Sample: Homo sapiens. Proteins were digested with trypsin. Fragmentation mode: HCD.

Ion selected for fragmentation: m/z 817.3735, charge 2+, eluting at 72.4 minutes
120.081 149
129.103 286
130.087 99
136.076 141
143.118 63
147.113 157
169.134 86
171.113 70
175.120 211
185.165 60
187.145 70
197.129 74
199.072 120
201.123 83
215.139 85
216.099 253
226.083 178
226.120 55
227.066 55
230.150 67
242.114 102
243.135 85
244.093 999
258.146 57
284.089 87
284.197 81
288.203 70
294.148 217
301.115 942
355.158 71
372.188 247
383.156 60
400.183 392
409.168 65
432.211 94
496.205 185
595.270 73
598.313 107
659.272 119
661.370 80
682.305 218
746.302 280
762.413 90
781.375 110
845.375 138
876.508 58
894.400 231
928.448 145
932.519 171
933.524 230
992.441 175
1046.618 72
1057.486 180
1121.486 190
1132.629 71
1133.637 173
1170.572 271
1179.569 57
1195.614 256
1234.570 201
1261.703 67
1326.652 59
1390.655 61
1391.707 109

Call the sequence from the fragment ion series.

The precursor, m/z 817.3735 with charge state 2+, has neutral mass 1632.732 Da.

y series, read from the C-terminus, starting from water plus a proton (19.018):
y1 147.113: +128.095 = K
y2 294.148: +147.035 = M(+15.99)
y4 496.205: +202.057 = possibly D + S (order not shown)
y5 659.272: +163.067 = Y
y6 746.302: +87.030 = S
y7 845.375: +99.073 = V
y8 992.441: +147.066 = F
y9 1121.486: +129.045 = E
y10 1234.570: +113.084 = L/I
y ion 1390.655: +156.085 = possibly R, or G + V (order not shown)
From the last y ion up to MH+: 243.08 = possibly D + Q, or E + N, or G + W (order not shown)

Here is the b series, read from the N-terminus and starting from a proton (1.007):
b2 244.093: +243.086 = possibly D + Q, or E + N, or G + W (order not shown)
b3 301.115: +57.022 = G
b4 400.183: +99.068 = V

These singly charged ions give only part of the sequence: {243.086}GVLEFVSY{202.057}M[+15.9949]K. L is written for L/I.

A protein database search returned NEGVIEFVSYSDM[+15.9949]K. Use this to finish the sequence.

243.086 Da is NE, whose residues add up to 243.086.
202.057 Da is SD, whose residues add up to 202.059.
Whole peptide: calculated 1632.734 Da, measured 1632.732.

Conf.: confident
Annotated peaks:
ion	m/z
b2	244.093
b3	301.115
b4	400.183
y1-H2O	129.103
y6	746.302
y10-CH4SO	1170.572
a2	216.099
a4	372.188
y6-CH4SO	682.305
y2	294.148
y10	1234.570
y9	1121.486
y4	496.205
y9-CH4SO	1057.486
b2-H2O	226.083
y8	992.441
y1	147.113
imm F	120.081
y8-CH4SO	928.448
imm Y	136.076
y7	845.375
y5	659.272
y7-CH4SO	781.375
y1-NH3	130.087
y4-CH4SO	432.211
b3-NH3	284.089
internal IE-CO	215.139
internal IE	243.135
y5-CH4SO	595.270
y2-CH4SO	230.150
y12	1390.655
b4-NH3	383.156
y12-CH4SO	1326.652
b2-NH3	227.066